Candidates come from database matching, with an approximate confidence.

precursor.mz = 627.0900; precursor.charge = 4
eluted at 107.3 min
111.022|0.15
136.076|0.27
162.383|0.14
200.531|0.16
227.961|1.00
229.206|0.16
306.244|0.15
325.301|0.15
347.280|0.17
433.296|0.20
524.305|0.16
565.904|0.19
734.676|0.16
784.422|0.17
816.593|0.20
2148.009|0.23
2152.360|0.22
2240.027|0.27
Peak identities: 433.296 is y2 | 524.305 is b2 | 784.422 is b4 | 136.076 is imm. Y
Possible sequences:
1. [TMT6plex]-FFPYYVSNILAGIDNEGK[TMT6plex], 0.60

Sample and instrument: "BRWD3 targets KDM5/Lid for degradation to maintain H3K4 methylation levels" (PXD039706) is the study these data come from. The sample was sourced from Drosophila melanogaster. The sample: material: embryos; time: 18-24 h after egg laying; extract: anti-HA immunoprecipitation; mixed conditions: BRWD3-HA IP and Oregon-R control IP, 3 replicates each. Proteins were digested with trypsin. Mass spectrometer: Orbitrap Fusion. Fragmentation method: HCD.